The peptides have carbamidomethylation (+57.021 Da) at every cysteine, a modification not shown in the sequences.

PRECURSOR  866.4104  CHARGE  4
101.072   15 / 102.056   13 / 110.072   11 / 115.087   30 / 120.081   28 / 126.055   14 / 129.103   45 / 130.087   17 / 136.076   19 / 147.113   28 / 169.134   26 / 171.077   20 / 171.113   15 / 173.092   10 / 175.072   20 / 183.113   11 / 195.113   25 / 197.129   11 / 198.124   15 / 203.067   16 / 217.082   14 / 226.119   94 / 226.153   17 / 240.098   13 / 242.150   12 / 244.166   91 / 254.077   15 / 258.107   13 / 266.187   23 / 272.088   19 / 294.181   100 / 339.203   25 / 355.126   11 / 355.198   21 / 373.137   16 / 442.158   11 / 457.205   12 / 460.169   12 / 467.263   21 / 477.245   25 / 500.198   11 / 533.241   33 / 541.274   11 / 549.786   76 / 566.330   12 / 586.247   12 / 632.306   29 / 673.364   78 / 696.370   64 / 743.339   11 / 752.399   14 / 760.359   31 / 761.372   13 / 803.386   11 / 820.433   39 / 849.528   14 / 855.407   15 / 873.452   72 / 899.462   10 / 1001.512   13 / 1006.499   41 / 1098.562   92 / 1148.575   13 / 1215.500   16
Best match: DSSTSYTETKDPSSGQEVATPPVPQLQVCEPK (90%)
Modifications: only the fixed ones | Matched intensity: 72%
Peak identities:
101.072   15 "Imm-Q" / 102.056   13 "Imm-E" / 110.072   11 "?" / 115.087   30 "?" / 120.081   28 "?" / 126.055   14 "?" / 129.103   45 "y1-18" / 130.087   17 "y1-17" / 136.076   19 "Imm-Y" / 147.113   28 "y1" / 169.134   26 "int(PV-28)" / 171.077   20 "?" / 171.113   15 "int(VA)" / 173.092   10 "int(AT)" / 175.072   20 "a2" / 183.113   11 "?" / 195.113   25 "int(PP)" / 197.129   11 "int(PV)" / 198.124   15 "int(PQ-28)" / 203.067   16 "b2" / 217.082   14 "?" / 226.119   94 "int(PQ)" / 226.153   17 "y2-18" / 240.098   13 "int(QE-18)" / 242.150   12 "int(QL)" / 244.166   91 "y2" / 254.077   15 "?" / 258.107   13 "int(QE)" / 266.187   23 "?" / 272.088   19 "b3-18" / 294.181   100 "int(PPV)" / 339.203   25 "int(PQL)" / 355.126   11 "?" / 355.198   21 "y3-18" / 373.137   16 "b4-18" / 442.158   11 "?" / 457.205   12 "int(PSSGQ)" / 460.169   12 "b5-18" / 467.263   21 "int(PQLQ)" / 477.245   25 "?" / 500.198   11 "?" / 533.241   33 "y4" / 541.274   11 "y9-17^2" / 549.786   76 "y9^2" / 566.330   12 "int(PQLQV)" / 586.247   12 "int(PSSGQE)" / 632.306   29 "y5" / 673.364   78 "?" / 696.370   64 "y12^2" / 743.339   11 "y6-17" / 752.399   14 "?" / 760.359   31 "y6" / 761.372   13 "?" / 803.386   11 "?" / 820.433   39 "?" / 849.528   14 "?" / 855.407   15 "?" / 873.452   72 "y7" / 899.462   10 "?" / 1001.512   13 "y8" / 1006.499   41 "?" / 1098.562   92 "y9" / 1148.575   13 "?" / 1215.500   16 "b11"

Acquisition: The sample was taken from Homo sapiens. Recorded for this sample: strain: HUVEC (primary human umbilical vein endothelial cells); material: endothelial cells; treatment: interleukin 1-beta; extract: nuclear protein fraction; method: label-free DDA, Q Exactive. Enzymatic digestion was performed using trypsin. Dissociation method: HCD.